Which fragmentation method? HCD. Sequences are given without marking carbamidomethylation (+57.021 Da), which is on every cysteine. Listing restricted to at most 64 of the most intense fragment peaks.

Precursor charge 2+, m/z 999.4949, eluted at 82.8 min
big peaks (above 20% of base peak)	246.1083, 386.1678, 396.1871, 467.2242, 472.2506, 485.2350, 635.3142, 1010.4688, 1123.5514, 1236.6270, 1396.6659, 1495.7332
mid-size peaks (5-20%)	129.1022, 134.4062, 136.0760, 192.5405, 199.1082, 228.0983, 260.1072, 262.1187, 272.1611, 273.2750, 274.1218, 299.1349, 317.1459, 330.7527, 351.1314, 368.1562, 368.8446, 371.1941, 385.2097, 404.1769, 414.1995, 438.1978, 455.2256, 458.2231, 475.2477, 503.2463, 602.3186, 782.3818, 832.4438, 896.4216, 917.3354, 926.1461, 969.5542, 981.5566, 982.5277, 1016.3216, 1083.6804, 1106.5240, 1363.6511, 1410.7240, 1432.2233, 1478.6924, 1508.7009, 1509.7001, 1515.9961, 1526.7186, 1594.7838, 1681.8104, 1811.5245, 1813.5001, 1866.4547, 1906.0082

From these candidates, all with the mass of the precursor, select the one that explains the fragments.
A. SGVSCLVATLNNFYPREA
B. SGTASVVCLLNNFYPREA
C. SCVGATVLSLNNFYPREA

SGTASVVCLLNNFYPREA, candidate B. b and y ions matched in the spectrum: 8 for A, 17 for B and 8 for C.

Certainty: high, 99%
Peak annotations:
136.0760  immonium Y
228.0983  b3-H2O
246.1083  b3
260.1072  int. VC
262.1187  int. NF
274.1218  int. CL
299.1349  b4-H2O
317.1459  b4
386.1678  b5-H2O
404.1769  b5
455.2256  y4-NH3
472.2506  y4
475.2477  a6
485.2350  b6-H2O
503.2463  b6
602.3186  b7
635.3142  y5
782.3818  y6
896.4216  y7
1010.4688  y8
1106.5240  y9-NH3
1123.5514  y9
1236.6270  y10
1363.6511  b13
1396.6659  y11
1478.6924  y12-NH3
1495.7332  y12
1508.7009  b14-H2O
1509.7001  b14-NH3
1526.7186  b14
1594.7838  y13